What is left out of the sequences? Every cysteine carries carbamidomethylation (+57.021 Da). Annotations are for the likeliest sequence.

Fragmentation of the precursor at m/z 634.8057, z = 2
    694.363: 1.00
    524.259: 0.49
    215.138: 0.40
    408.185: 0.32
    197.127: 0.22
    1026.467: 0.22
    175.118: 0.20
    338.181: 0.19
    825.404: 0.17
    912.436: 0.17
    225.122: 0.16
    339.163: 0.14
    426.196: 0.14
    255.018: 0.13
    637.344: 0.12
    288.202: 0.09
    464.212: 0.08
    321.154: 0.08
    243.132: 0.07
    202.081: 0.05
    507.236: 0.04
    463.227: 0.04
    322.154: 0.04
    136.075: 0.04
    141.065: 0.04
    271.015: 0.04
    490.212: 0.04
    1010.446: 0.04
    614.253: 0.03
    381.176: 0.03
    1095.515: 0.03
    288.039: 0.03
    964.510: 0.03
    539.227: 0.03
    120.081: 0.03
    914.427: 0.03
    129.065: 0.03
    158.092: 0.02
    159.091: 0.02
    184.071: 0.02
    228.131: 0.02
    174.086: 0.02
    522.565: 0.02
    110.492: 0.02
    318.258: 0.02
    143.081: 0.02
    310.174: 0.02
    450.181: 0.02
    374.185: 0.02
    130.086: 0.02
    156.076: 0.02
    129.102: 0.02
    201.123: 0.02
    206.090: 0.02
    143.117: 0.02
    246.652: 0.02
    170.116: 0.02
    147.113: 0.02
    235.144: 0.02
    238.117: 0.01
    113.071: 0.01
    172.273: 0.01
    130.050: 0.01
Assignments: y1 +R = 175.118; y2 +Y = 338.181; y3 +W = 524.259; y4 +I = 637.344; y5 +G = 694.363; y6 +M = 825.404; y7 +S = 912.436; b2 +EL = 243.132; y1-17 = 158.092; y2-17 = 321.154; y3-17 = 507.236; b2-18 = 225.122; b3-18 = 339.163; b4-18 = 426.196; b6-18 = 614.253; a2 = 215.138; NS-28 internal = 174.086; NS-18 internal = 184.071; NS internal = 202.081; LN internal = 228.131; imm Y = 136.075; imm W = 159.091
Candidate peptides:
- ELNSMGIWYR	99%
Mods: none; Error: -4.0 ppm; Explained intensity: 66%; From protein: Multivesicular body subunit 12B (MVB12B, Q9H7P6); Residues: 181-190; Neutral mass: 1267.597 Da

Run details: Biological source: Homo sapiens. Method used for fragmentation: HCD.